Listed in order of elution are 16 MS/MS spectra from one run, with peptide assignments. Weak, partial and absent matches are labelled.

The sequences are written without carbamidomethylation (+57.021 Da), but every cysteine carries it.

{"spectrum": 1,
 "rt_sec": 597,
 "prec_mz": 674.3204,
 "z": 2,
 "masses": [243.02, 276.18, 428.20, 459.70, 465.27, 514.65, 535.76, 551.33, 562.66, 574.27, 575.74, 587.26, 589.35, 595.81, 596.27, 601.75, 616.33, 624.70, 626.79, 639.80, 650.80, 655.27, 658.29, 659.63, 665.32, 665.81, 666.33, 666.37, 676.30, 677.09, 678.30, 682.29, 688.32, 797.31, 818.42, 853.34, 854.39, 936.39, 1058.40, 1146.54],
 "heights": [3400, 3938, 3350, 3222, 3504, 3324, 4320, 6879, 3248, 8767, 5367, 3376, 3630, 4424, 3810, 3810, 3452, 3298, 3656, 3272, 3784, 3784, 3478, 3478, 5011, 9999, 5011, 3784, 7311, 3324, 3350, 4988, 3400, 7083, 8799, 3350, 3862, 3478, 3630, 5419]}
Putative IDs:
#1 PSPIRDECFAR, probability 0.45
Peak assignments: [(551.33, "b5"), (665.32, "precursor-H2O++"), (665.81, "precursor-NH3++"), (666.37, "b6"), (682.29, "y5"), (797.31, "y6"), (936.39, "y7-NH3"), (1146.54, "y9-NH3")]

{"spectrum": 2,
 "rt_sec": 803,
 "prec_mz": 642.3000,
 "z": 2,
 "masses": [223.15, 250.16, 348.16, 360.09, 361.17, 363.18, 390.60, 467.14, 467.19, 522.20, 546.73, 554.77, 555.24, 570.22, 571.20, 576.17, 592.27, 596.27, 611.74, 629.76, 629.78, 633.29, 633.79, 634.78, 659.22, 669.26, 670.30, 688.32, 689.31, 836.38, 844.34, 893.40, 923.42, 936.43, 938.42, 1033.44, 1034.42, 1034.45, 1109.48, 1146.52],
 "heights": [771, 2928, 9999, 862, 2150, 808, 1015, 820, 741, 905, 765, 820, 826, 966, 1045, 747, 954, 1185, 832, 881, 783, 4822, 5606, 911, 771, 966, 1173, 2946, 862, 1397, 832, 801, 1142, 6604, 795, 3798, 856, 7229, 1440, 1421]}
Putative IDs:
#1 HLD[Dehydrated]TFPTEADR, probability 0.90
Formula: C56H82N16O19
Residues whose order the peaks leave open: T4-F5, P6-E8, A9-D10
Peak assignments: [(223.15, "a2"), (348.16, "b3"), (361.17, "y3"), (555.24, "b10++"), (596.27, "b5"), (633.29, "precursor-H2O++"), (633.79, "precursor-NH3++"), (670.30, "y6-H2O"), (688.32, "y6"), (923.42, "b8"), (936.43, "y8"), (1033.44, "y9"), (1109.48, "b10"), (1146.52, "y10")]

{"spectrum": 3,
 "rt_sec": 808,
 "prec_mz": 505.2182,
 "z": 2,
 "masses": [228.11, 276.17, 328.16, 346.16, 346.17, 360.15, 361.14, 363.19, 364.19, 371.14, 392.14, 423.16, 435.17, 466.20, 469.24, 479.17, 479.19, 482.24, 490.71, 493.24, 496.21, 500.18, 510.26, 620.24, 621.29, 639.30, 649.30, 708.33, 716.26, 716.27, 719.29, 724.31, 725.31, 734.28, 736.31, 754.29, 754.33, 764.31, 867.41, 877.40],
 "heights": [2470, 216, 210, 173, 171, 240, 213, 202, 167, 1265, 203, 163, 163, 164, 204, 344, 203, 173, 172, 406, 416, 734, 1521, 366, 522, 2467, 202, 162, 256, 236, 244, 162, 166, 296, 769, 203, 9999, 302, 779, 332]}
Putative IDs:
#1 CID[Dehydrated]EFSTR, probability 0.70
Peak assignments: [(276.17, "y2"), (346.17, "y3-NH3"), (360.15, "y6-NH3++"), (363.19, "y3"), (371.14, "b3"), (493.24, "y4-NH3"), (496.21, "precursor-H2O++"), (500.18, "b4"), (510.26, "y4"), (621.29, "y5-H2O"), (639.30, "y5"), (716.27, "b6-H2O"), (719.29, "y6-NH3"), (734.28, "b6"), (736.31, "y6")]

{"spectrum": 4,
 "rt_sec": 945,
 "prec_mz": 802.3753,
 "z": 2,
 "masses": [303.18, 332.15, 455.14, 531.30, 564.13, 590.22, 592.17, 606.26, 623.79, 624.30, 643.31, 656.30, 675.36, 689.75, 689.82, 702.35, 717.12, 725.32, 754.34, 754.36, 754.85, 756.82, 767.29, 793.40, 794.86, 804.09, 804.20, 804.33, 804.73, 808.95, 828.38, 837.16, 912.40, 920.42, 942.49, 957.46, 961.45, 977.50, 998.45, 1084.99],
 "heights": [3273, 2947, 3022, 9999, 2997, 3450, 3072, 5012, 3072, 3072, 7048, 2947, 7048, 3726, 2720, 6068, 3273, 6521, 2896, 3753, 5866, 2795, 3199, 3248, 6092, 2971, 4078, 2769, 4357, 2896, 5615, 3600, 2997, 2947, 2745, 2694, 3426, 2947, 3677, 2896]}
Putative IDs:
#1 PGADQHGLGQPGADQR, probability 0.75
Peak assignments: [(303.18, "y2"), (606.26, "b6"), (623.79, "y12-NH3++"), (643.31, "y6"), (689.82, "y13++"), (754.36, "y7-NH3"), (828.38, "y8"), (961.45, "b10")]

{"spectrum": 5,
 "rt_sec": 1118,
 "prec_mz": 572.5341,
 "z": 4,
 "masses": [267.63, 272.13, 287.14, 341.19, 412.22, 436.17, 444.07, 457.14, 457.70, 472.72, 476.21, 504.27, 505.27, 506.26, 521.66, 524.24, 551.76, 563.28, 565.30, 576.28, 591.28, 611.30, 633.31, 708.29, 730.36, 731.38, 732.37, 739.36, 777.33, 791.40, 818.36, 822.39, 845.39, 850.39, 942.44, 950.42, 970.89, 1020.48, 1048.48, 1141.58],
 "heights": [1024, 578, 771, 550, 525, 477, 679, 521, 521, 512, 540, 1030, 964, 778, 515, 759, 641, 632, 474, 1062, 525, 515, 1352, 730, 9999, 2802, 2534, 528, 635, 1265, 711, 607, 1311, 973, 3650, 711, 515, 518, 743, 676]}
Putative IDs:
#1 PELGHGVEGGNVAKPDPEVTER, probability 0.90
Formula: C97H155N29O35
Residues whose order the peaks leave open: P1-H5, V7-N11, A13-K14, V19-R22
Peak assignments: [(267.63, "b5++"), (287.14, "y2-NH3"), (504.27, "y4"), (524.24, "b11++"), (563.28, "a6"), (591.28, "b6"), (633.31, "y5"), (730.36, "y6"), (845.39, "y7"), (942.44, "y8"), (1048.48, "b21-NH3++"), (1141.58, "y10")]

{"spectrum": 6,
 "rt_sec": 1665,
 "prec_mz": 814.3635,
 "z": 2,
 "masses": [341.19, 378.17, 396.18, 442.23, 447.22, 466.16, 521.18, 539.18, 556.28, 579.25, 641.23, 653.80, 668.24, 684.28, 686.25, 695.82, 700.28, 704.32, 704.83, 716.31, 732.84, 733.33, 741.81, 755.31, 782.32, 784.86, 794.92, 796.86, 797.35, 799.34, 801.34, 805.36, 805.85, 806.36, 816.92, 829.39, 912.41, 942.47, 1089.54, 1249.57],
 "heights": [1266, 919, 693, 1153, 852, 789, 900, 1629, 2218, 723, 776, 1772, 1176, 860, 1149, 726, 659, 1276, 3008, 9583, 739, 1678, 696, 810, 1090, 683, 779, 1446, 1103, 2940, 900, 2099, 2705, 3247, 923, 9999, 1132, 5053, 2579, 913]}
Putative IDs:
#1 YGTGCFLLCNTGHK, probability 0.99
Formula: C70H106N20O21S2
Residues whose order the peaks leave open: G12-K14
Peak assignments: [(341.19, "y3"), (442.23, "y4"), (521.18, "b5-H2O"), (539.18, "b5"), (556.28, "y5"), (653.80, "y11++"), (668.24, "b6-H2O"), (686.25, "b6"), (695.82, "y12-NH3++"), (704.32, "y12++"), (716.31, "y6"), (732.84, "y13++"), (799.34, "b7"), (805.36, "precursor-H2O++"), (805.85, "precursor-NH3++"), (806.36, "precursor-NH3++ M+1"), (829.39, "y7"), (912.41, "b8"), (942.47, "y8"), (1089.54, "y9"), (1249.57, "y10")]

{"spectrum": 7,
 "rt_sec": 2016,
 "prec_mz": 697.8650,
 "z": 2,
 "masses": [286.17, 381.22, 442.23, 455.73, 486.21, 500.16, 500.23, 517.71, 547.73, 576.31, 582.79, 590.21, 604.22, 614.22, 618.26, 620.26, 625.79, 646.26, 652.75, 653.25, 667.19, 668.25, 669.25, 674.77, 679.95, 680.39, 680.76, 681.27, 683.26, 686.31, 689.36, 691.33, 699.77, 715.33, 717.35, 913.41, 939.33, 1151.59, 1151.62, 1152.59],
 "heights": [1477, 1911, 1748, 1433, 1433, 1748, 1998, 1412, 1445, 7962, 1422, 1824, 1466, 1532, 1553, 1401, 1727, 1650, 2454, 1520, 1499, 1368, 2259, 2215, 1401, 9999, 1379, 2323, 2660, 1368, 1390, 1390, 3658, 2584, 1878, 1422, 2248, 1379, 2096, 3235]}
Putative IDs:
#1 DKPTCIPPELPK, probability 0.35
Peak assignments: [(442.23, "b4"), (576.31, "y10++"), (680.39, "y6"), (689.36, "precursor-NH3++"), (715.33, "b6"), (1151.59, "b10"), (1151.62, "y10")]

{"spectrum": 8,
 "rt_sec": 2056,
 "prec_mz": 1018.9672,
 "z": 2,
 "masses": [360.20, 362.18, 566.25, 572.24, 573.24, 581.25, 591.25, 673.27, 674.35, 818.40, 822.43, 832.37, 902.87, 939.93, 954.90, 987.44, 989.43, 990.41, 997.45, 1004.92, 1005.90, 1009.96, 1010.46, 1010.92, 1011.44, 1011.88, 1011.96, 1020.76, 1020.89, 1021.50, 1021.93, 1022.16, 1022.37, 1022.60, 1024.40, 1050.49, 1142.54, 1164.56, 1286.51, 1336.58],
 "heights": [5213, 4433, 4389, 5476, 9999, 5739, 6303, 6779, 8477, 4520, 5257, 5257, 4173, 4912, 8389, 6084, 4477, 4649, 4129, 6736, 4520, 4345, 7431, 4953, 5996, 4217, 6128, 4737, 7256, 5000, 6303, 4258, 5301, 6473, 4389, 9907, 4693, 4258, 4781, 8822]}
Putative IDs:
#1 TGFHETSNINDFSAGVANR, probability 0.45
Peak assignments: [(360.20, "y3"), (572.24, "b5"), (674.35, "y7"), (939.93, "y17++"), (987.44, "b9"), (1009.96, "precursor-H2O++"), (1010.46, "precursor-NH3++"), (1050.49, "y10")]

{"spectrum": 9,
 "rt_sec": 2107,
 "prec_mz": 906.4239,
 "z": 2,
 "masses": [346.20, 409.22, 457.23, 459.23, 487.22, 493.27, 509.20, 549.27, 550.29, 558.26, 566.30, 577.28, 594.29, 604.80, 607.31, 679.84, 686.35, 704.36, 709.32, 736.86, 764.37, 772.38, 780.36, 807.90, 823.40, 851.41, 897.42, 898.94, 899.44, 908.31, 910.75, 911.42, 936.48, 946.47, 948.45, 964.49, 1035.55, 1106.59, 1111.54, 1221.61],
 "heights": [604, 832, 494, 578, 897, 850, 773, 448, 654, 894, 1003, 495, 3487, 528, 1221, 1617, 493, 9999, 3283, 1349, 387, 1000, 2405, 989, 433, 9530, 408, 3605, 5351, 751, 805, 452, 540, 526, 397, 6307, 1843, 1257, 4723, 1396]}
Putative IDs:
#1 PVSLTSTTSSSGSSRDSR, probability 0.60
Peak assignments: [(764.37, "y7"), (851.41, "y8"), (897.42, "precursor-H2O++")]

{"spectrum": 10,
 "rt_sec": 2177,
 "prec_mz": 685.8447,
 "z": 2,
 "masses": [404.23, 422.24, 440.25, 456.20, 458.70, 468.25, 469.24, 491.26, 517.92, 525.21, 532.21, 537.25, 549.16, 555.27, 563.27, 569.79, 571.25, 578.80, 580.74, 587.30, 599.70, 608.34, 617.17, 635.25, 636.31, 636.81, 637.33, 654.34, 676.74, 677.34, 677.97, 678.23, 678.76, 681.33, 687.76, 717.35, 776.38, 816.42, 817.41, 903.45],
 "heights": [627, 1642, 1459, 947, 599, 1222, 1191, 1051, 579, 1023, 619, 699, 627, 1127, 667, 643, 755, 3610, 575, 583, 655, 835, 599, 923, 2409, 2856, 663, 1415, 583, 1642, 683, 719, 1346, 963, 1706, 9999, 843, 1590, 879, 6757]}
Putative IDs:
#1 VDAT[Dehydrated]VSVPESWAK, probability 0.55
#2 VD[Dehydrated]ATVSVPESWAK, probability 0.30
The site of the modification is ambiguous.
Peak assignments under the best match: [(404.23, "y3"), (440.25, "a5"), (468.25, "b5"), (491.26, "y4"), (537.25, "b6-H2O"), (555.27, "b6"), (569.79, "y11-H2O++"), (571.25, "PESWA internal"), (578.80, "y11++"), (636.31, "y12++"), (636.81, "y12++ M+1"), (654.34, "b7"), (677.34, "precursor-NH3++"), (717.35, "y6"), (816.42, "y7"), (903.45, "y8")]

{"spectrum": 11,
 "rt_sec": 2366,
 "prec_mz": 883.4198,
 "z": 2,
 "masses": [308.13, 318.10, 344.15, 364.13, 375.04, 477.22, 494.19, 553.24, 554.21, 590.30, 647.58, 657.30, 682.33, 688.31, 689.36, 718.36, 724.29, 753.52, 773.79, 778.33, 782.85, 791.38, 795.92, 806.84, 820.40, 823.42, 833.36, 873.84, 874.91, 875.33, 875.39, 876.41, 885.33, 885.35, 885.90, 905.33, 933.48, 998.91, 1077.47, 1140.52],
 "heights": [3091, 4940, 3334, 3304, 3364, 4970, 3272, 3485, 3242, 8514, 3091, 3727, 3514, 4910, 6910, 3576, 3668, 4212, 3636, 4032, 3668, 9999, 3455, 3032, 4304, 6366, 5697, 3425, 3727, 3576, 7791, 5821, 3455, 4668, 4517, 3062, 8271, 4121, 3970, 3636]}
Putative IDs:
#1 PSGSSSSSGVLMVGPNFR, probability 0.90
Formula: C74H120N22O26S
Residues whose order the peaks leave open: P1-S2, G3-V10, G14-R18
Peak assignments: [(590.30, "y5"), (689.36, "y6"), (791.38, "y16++"), (820.40, "y7"), (833.36, "b10"), (874.91, "precursor-NH3++"), (933.48, "y8"), (1077.47, "b12")]

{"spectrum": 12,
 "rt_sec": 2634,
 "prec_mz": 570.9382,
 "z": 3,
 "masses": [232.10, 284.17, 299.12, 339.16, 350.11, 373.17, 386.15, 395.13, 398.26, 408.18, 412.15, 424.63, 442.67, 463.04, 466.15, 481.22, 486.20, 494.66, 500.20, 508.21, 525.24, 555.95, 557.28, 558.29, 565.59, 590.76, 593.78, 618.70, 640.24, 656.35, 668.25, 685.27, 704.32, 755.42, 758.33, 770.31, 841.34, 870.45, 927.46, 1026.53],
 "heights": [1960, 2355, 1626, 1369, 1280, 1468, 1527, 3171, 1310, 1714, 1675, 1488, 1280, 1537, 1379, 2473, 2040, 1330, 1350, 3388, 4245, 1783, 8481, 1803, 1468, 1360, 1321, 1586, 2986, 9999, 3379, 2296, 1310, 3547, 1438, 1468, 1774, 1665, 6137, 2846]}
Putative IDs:
#1 WQN[Ammonia-loss]LCVGDVVCLHK, probability 0.55
#2 WQ[Ammonia-loss]NLCVGDVVCLHK, probability 0.20
The site of the modification is ambiguous.
Peak assignments under the best match: [(284.17, "y2"), (339.16, "QN[Ammonia-loss]L internal"), (395.13, "b3-NH3"), (412.15, "b3"), (508.21, "b4-NH3"), (525.24, "b4"), (557.28, "y4"), (593.78, "y10++"), (656.35, "y5"), (668.25, "b5-NH3"), (685.27, "b5"), (755.42, "y6"), (927.46, "y8"), (1026.53, "y9")]

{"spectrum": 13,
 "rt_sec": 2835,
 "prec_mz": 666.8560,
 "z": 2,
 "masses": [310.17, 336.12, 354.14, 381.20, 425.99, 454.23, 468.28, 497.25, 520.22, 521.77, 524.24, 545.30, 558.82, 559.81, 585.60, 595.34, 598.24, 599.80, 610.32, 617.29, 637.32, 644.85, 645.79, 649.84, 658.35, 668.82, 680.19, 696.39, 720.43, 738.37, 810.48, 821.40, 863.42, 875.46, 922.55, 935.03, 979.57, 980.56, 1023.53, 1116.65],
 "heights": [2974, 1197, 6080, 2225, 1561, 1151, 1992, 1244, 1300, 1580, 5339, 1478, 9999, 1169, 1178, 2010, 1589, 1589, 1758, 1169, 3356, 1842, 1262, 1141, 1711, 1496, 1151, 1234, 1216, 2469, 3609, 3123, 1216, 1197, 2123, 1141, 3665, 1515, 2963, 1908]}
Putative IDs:
#1 SEHGLLTTIAYK, probability 0.99
Formula: C60H97N15O19
Residues whose order the peaks leave open: S1-E2, T8-A10, Y11-K12
Peak assignments: [(310.17, "y2"), (354.14, "b3"), (524.24, "b5"), (558.82, "y10++"), (595.34, "y5"), (637.32, "b6"), (696.39, "y6"), (738.37, "b7"), (821.40, "b8-H2O"), (922.55, "y8"), (979.57, "y9"), (1023.53, "b10")]

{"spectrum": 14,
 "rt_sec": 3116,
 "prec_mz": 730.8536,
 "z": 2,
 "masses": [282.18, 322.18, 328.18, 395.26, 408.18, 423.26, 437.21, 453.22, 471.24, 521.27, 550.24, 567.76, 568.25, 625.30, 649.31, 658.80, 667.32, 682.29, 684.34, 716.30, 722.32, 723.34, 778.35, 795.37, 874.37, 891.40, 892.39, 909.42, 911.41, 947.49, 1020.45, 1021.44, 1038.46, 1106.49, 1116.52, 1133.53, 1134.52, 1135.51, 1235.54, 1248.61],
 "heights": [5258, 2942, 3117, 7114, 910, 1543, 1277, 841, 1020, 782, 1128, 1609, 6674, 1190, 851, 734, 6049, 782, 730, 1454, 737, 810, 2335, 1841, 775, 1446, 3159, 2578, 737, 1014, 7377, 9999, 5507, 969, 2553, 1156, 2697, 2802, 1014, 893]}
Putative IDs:
#1 VD[Dehydrated]IIENQVMDFR, probability 0.30
#2 VDIIE[Dehydrated]NQVMDFR, probability 0.10
The site of the modification is ambiguous.
Peak assignments under the best match: [(282.18, "a3"), (322.18, "y2"), (395.26, "a4"), (423.26, "b4"), (437.21, "y3"), (550.24, "y4-H2O"), (567.76, "y9-NH3++"), (568.25, "y4"), (649.31, "b6-NH3"), (667.32, "y5"), (778.35, "y6-NH3"), (795.37, "y6"), (891.40, "y7-H2O"), (892.39, "y7-NH3"), (909.42, "y7"), (1020.45, "y8-H2O"), (1021.44, "y8-NH3"), (1038.46, "y8"), (1133.53, "y9-H2O"), (1134.52, "y9-NH3"), (1135.51, "y9-NH3 M+1")]

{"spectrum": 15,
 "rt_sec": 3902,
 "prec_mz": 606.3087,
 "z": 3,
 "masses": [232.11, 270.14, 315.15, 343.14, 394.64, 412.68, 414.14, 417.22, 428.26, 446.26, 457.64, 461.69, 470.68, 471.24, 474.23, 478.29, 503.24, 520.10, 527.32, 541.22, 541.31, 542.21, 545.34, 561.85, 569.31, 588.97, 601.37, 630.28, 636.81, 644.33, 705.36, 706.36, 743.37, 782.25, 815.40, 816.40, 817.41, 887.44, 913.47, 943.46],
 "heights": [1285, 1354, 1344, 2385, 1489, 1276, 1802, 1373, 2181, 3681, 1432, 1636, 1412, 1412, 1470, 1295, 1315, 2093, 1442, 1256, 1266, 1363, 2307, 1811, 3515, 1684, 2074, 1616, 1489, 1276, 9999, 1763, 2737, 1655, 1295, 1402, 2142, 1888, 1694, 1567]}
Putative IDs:
#1 GMTALLS[Dehydrated]SLGAQCVIASR, probability 0.15
#2 GMTALLSS[Dehydrated]LGAQCVIASR, probability 0.15
The site of the modification is ambiguous.
Peak assignments under the best match: [(343.14, "b4-H2O"), (417.22, "y7++"), (428.26, "y4-H2O"), (446.26, "y4"), (474.23, "b5"), (527.32, "y5-H2O"), (545.34, "y5"), (569.31, "b6-H2O"), (705.36, "y6"), (743.37, "b8"), (815.40, "y7-H2O"), (816.40, "y7-NH3"), (887.44, "y8-NH3"), (913.47, "b10"), (943.46, "y9-H2O")]

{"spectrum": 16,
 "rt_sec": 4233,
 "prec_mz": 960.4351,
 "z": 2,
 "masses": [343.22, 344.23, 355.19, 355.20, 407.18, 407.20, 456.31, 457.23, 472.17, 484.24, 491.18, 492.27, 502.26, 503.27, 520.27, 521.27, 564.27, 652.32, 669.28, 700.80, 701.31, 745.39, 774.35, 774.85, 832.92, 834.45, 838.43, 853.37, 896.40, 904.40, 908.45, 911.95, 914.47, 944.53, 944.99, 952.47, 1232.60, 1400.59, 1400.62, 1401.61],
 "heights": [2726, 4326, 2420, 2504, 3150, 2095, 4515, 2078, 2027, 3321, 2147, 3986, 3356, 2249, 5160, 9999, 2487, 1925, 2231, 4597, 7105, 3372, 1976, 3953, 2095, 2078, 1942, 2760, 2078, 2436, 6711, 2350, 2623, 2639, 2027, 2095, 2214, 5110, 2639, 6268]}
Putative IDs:
#1 LTSAFPDS[Phospho]LYECLPVK, probability 0.75
Peak assignments: [(355.20, "b4-H2O"), (456.31, "y4"), (502.26, "b5-H2O"), (520.27, "b5"), (700.80, "y11++"), (701.31, "y11++ M+1"), (745.39, "y6"), (774.35, "y12++"), (853.37, "y14++"), (908.45, "y7"), (914.47, "b9-H3PO4"), (1400.62, "y11")]

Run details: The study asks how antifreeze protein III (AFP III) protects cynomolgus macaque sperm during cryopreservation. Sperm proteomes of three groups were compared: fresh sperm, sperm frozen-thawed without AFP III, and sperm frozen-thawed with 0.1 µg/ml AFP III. Protein cleavage by trypsin. Spectra were acquired on timsTOF Pro.